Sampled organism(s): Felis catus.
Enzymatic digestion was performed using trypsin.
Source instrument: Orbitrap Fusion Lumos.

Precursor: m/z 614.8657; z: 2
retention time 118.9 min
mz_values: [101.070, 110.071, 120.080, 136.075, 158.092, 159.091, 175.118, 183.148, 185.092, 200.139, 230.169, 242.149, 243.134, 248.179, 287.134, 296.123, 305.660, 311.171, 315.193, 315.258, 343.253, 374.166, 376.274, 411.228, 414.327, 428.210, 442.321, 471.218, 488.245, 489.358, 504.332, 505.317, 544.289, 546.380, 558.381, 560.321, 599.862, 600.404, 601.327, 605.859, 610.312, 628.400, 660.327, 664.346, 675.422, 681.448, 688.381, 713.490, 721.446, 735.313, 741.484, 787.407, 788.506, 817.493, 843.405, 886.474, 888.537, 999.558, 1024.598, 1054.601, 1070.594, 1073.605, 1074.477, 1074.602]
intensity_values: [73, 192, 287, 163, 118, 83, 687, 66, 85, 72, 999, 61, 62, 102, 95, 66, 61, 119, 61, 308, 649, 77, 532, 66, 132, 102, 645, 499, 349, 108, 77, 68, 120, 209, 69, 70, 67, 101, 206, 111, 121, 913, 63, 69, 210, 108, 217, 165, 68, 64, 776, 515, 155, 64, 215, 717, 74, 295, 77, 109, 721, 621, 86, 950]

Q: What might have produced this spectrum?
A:
- (+229.16)-LVWIPSER (99%)

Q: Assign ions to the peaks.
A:
158.092 → y1-NH3
159.091 → imm. W
175.118 → y1
185.092 → int PS
230.169 → intact tag
287.134 → y2-NH3
315.258 → a1
343.253 → b1
374.166 → y3-NH3
414.327 → a2
442.321 → b2
471.218 → y4-NH3
488.245 → y4
600.404 → a3
601.327 → y5
605.859 → precursor-H2O^2
628.400 → b3
713.490 → a4
741.484 → b4
787.407 → y6
886.474 → y7
1054.601 → b7

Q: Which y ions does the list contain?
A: y1, y4, y5, y6 and y7.

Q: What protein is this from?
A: Myosin heavy chain 10 (MYH10, A0ABI7Z1Y0), residues 35 to 42.

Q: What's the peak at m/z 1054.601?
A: The signal at m/z 1054.601 corresponds to b7, namely the first 7 residues (LVWIPSE), charge 1+.